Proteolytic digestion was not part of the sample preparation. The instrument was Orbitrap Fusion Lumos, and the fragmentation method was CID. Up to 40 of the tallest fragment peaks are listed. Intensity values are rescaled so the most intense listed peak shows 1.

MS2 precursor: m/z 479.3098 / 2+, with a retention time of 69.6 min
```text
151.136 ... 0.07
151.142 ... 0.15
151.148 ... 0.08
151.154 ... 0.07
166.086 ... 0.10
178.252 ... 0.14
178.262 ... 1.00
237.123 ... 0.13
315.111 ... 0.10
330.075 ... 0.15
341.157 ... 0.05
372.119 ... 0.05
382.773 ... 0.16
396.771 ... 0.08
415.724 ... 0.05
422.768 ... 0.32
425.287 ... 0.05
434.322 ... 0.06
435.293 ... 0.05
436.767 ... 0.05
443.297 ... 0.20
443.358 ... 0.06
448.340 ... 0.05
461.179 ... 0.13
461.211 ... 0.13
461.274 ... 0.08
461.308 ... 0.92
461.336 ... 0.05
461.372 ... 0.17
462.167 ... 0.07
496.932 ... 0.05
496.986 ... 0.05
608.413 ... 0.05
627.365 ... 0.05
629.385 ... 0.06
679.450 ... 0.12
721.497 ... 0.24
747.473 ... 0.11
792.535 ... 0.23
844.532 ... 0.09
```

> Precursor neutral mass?
Subtract 1.00728 from the m/z and multiply the result by 2: 956.605 Da.

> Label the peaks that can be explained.
m/z 166.086: y1+
m/z 237.123: y2+
m/z 747.473: y7+
m/z 844.532: y8+
m/z 422.768: y8++
m/z 608.413: b6+
m/z 721.497: b7+
m/z 792.535: b8+
m/z 396.771: b8++

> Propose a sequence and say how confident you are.
* LPKVGLIAF, probability 99%

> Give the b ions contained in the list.
b6, b7 and b8.